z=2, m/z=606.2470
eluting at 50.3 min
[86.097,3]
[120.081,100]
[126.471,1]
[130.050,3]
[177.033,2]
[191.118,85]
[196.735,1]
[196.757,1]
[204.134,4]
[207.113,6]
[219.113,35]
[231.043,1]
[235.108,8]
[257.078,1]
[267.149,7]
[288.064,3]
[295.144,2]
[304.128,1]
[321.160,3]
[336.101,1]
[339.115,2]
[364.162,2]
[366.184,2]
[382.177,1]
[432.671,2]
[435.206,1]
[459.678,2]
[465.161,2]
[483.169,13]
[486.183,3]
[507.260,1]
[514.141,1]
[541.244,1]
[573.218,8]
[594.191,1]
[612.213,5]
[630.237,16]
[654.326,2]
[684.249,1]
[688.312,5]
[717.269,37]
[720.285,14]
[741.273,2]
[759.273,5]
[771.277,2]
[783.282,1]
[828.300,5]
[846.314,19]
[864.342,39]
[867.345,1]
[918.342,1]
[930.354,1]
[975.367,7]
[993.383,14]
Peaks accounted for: 120.081: F immonium, 191.118: a2, 204.134: y2, 207.113: internal FS-CO, 219.113: b2, 235.108: internal FS, 267.149: internal FF-CO, 295.144: internal FF, 366.184: b3, 382.177: internal FFS, 435.206: b4-H2O, 612.213: y3, 741.273: y4-H2O, 828.300: y5-H2O, 846.314: y5, 975.367: y6-H2O, 993.383: y6
Proposed sequence: AFFSFC[Glutathione]GK
How sure: fairly high
Modifications: glutathionylation on C6; Chemical formula: C54H74N12O16S2; Theoretical neutral mass: 1210.4787 Da; Mass error: +0.6 ppm; Protein's organism: Sordaria macrospora

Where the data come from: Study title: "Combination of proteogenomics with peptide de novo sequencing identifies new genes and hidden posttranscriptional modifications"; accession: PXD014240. In terms of species, the sample is from Sordaria macrospora. Proteolytic enzyme: trypsin.